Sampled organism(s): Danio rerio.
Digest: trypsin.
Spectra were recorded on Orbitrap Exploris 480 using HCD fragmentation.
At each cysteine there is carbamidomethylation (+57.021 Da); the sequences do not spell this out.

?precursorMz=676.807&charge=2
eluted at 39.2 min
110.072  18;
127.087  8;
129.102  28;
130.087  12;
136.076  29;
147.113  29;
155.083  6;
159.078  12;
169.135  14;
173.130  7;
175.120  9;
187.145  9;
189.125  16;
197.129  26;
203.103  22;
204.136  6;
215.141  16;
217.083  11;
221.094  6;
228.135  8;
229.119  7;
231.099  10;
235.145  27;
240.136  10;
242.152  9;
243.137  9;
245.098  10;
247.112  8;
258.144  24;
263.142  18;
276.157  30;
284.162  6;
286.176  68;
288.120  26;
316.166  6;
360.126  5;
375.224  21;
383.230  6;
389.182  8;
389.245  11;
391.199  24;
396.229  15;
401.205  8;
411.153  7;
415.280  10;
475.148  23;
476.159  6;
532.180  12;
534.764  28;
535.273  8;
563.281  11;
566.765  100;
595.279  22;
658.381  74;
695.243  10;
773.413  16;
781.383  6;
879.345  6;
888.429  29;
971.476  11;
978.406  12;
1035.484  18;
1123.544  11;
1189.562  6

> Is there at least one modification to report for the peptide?
Yes, it has oxidation on M4.

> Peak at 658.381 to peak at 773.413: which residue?
The distance between the peaks is 115.032, which fits the residue mass of aspartate (D), 115.027.

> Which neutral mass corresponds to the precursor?
Mass (neutral) 1351.599 Da, computed as (m/z − 1.00728) × 2.

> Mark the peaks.
147.11	y1
276.16	y2
375.22	y3
658.38	y6
773.41	y7
888.43	y8
1035.48	y9
566.77	y10^2+
1189.56	y11
595.28	y11^2+
221.09	b2
695.24	b6
978.41	b9
129.10	y1-18
130.09	y1-17
258.14	y2-18
971.48	y9-64
534.76	y10-64^2+
563.28	y11-64^2+
127.09	internal GP-28
155.08	internal GP
229.12	internal VE
245.10	internal PM(ox)
284.16	internal PSV
286.18	internal SVV
360.13	internal PM(ox)D
383.23	internal PSVV
136.08	imm Y

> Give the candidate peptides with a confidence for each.
#1 YGPM(ox)DDPSVVEK, almost certain, 99%

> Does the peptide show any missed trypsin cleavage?
There are none.

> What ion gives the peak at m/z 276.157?
For m/z 276.157, the assignment is y2: the last 2 residues (EK), charge 1+.

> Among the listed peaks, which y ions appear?
y1, y2, y3, y6, y7, y8, y9, y10 and y11.

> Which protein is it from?
Glutathione peroxidase (gpx4b, A0A8M1N743), residues 174 to 185.